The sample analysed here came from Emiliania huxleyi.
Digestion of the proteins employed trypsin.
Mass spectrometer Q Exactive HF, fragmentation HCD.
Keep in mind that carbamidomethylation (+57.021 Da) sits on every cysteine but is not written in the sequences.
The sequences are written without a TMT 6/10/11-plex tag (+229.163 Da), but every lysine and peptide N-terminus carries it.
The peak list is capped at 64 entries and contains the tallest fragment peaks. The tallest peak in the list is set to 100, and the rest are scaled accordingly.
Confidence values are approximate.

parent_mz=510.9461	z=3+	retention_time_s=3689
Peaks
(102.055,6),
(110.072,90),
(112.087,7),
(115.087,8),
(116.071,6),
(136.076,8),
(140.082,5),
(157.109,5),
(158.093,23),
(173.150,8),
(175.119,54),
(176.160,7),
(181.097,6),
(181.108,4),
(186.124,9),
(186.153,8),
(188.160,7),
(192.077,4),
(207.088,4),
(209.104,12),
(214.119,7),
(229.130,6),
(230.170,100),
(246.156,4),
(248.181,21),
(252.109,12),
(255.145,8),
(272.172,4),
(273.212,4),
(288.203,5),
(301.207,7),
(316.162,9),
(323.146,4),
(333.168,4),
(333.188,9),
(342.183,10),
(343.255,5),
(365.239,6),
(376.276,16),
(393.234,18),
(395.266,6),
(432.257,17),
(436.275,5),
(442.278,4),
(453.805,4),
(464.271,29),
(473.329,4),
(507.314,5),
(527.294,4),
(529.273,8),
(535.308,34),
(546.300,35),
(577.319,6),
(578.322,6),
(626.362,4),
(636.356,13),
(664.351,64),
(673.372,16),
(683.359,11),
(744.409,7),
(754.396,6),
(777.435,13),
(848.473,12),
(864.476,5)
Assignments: [(175.12, "y1 +R"), (246.16, "y2 +A"), (333.19, "y3 +S"), (432.26, "y4 +V"), (546.30, "y5 +N"), (683.36, "y6 +H"), (342.18, "y6^2+"), (754.40, "y7 +A"), (393.23, "b1 +Y"), (464.27, "b2 +A"), (535.31, "b3 +A"), (664.35, "b4 +E"), (777.44, "b5 +I"), (848.47, "b6 +A"), (157.11, "y1-H2O"), (158.09, "y1-NH3"), (229.13, "y2-NH3"), (316.16, "y3-NH3"), (529.27, "y5-NH3"), (365.24, "a1"), (436.28, "a2"), (507.31, "a3"), (636.36, "a4"), (181.11, "int AH-CO"), (186.12, "int NV-CO"), (209.10, "int AH"), (214.12, "int NV"), (252.11, "int HN"), (323.15, "int AHN"), (102.06, "immonium E"), (110.07, "immonium H"), (112.09, "immonium R-NH3"), (136.08, "immonium Y"), (230.17, "cleaved tag")]
Peptide matches:
1. YAAEIAHNVSAR	99%
Mods: only the fixed ones
Molecular formula: C64[13C]4H108N19[15N]O20
Calculated monoisotopic mass: 1529.8153 Da
Precursor error: +0.7 ppm
Matched intensity: 76%
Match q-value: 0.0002
Protein match: 60S ribosomal protein L32 (EMIHUDRAFT_351999, R1F8R6)
Position in protein: 94-105